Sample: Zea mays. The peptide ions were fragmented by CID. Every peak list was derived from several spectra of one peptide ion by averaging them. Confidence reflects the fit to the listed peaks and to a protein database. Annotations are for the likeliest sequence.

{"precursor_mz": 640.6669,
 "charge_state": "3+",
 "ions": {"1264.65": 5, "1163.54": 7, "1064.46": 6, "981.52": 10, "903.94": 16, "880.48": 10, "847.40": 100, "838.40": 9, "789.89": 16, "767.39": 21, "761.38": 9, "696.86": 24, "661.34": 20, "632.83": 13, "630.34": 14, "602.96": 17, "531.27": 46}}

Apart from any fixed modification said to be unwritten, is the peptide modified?
Yes, it carries deamidation on N3.

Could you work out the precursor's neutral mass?
It comes to 1918.979 Da, via (m/z − 1.00728) × 3.

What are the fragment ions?
y5+ 531.27, y6+ +V 630.34, y7+ +H 767.39, y8+ +I 880.48, y9+ +T 981.52, y11+ +PW 1264.65, y11++ 632.83, y12++ +G 661.34, y13++ +A 696.86, y14++ +E 761.38, y15++ +G 789.89, y16++ +N[+0.9840] 847.40, y17++ +L 903.94, y17+++ 602.96, y16-H2O++ 838.40

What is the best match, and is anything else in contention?
LLN[+0.9840]GEAGPWTIHVPTGEK (secure, 99%)